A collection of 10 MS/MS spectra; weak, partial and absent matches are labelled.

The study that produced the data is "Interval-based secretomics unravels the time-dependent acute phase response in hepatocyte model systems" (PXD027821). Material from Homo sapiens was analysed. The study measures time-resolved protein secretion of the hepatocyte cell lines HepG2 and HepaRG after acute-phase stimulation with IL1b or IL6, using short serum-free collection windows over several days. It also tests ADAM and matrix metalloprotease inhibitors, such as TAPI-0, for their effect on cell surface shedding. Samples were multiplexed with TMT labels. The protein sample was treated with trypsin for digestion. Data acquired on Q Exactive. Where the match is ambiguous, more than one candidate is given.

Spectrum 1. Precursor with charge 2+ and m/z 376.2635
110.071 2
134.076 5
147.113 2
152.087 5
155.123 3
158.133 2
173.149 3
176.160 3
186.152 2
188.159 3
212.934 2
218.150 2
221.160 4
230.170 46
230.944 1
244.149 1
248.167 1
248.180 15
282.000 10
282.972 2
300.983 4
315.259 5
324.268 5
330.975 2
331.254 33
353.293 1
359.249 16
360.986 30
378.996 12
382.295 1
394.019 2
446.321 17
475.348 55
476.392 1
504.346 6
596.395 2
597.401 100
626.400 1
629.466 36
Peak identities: nothing assigned
First choice: none found
Observed mass: 750.512 Da

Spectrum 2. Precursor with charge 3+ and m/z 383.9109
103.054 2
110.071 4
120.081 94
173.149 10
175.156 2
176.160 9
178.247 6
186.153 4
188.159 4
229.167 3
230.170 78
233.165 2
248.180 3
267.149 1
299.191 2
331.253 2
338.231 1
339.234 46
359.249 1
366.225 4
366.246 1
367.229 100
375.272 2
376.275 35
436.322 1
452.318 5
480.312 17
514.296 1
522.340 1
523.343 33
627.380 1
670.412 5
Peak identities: nothing assigned
First choice: unassigned
Observed mass: 1148.711 Da

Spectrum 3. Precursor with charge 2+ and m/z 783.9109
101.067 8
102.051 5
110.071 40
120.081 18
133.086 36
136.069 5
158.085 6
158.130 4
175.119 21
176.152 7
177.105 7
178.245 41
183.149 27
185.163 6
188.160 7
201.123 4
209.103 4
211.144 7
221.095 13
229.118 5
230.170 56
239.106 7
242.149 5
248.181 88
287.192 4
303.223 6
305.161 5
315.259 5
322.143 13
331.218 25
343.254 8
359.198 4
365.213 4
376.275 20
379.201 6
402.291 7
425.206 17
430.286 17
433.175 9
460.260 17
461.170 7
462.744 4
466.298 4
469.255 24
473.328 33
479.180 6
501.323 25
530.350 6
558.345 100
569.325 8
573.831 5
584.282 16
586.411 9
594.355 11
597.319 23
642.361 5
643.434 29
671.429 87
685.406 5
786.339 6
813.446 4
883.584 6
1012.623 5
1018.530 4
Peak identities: nothing assigned
First choice: not identified
Observed mass: 1565.807 Da

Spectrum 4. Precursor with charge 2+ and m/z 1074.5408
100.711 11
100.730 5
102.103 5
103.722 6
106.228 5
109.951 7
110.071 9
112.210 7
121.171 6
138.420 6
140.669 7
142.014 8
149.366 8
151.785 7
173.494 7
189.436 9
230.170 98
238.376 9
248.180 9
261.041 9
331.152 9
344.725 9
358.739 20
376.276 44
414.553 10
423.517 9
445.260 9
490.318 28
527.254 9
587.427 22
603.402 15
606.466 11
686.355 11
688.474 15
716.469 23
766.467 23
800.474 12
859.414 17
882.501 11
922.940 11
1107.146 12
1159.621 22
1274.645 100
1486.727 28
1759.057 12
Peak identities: nothing assigned
First choice: unassigned
Observed mass: 2147.067 Da

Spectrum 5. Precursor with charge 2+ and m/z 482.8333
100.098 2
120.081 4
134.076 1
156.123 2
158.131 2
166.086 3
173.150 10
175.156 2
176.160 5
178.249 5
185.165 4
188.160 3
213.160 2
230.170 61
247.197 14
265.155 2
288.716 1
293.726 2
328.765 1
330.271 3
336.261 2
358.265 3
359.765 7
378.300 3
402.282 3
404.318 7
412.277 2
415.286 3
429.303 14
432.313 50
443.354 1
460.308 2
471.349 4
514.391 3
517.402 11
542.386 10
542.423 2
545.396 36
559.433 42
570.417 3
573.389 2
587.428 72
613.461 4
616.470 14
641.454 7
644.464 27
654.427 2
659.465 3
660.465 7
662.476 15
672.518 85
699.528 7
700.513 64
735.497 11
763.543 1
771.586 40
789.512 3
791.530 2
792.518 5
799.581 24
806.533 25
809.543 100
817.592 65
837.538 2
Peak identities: nothing assigned
First choice: unassigned
Observed mass: 963.652 Da

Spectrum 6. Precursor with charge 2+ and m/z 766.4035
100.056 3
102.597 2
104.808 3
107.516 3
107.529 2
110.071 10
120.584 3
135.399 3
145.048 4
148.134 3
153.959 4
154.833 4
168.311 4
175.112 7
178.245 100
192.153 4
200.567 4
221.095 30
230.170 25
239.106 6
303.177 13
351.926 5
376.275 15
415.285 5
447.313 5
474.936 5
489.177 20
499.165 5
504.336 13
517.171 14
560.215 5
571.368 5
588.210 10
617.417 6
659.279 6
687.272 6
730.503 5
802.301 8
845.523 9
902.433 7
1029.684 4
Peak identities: nothing assigned
First choice: not identified
Observed mass: 1530.792 Da

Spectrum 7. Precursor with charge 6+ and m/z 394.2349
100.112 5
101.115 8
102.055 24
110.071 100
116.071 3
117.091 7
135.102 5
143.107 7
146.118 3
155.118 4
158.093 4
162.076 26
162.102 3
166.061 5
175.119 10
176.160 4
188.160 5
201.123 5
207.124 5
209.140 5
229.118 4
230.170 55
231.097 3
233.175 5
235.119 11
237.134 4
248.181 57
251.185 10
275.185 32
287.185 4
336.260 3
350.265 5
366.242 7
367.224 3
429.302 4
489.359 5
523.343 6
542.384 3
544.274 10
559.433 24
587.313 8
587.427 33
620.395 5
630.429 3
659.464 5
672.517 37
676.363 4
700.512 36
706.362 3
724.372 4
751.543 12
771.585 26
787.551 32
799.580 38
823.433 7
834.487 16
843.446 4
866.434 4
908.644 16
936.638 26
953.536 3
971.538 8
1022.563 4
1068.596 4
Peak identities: nothing assigned
First choice: no confident match
Observed mass: 2359.366 Da

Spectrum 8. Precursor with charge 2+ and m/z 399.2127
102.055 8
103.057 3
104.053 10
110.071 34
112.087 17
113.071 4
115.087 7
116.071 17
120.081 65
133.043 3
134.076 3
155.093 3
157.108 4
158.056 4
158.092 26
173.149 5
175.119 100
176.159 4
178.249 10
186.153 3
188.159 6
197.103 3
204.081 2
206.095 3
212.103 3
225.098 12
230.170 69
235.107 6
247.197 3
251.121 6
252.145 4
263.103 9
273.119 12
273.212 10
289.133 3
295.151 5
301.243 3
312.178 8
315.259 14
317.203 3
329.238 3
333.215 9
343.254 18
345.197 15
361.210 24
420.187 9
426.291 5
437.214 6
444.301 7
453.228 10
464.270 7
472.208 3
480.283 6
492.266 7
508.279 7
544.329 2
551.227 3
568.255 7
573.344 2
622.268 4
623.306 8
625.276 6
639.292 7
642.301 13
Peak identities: nothing assigned
First choice: unassigned
Observed mass: 796.411 Da

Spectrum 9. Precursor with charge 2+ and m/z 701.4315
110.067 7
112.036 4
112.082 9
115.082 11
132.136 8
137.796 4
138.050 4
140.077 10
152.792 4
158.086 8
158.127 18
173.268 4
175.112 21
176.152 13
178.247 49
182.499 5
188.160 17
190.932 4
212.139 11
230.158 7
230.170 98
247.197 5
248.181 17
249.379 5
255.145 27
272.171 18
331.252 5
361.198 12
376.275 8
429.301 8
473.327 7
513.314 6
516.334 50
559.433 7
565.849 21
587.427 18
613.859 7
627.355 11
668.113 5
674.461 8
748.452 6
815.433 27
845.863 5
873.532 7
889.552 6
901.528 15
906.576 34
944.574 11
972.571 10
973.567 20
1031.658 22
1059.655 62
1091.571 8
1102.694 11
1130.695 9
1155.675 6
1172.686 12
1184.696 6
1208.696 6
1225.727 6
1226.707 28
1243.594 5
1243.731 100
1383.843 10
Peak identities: 272.171 (y2); 513.314 (y4); 627.355 (y6); 815.433 (y8); 587.427 (b1); 674.461 (b2); 889.552 (b5); 1059.655 (b6); 1130.695 (b7); 565.849 (b7++); 255.145 (y2-NH3); 559.433 (a1); 1031.658 (a6); 1102.694 (a7); 230.170 (tag ion)
First choice: (+229.16)-K(+229.16)STGGK(+42.01)APR
Probability: 0.80
Alternative assignments: anything else - 0.20
Observed mass: 1400.848 Da

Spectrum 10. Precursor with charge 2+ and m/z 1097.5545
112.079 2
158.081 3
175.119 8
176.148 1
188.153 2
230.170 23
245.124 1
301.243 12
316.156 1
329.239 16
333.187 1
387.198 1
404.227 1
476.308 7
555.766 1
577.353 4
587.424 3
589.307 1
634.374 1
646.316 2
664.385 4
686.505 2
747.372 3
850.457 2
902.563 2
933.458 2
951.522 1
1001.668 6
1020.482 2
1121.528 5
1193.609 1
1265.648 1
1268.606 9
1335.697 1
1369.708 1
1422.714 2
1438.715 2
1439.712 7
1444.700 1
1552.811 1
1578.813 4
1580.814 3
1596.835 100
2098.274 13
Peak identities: nothing assigned
First choice: no confident match
Observed mass: 2193.094 Da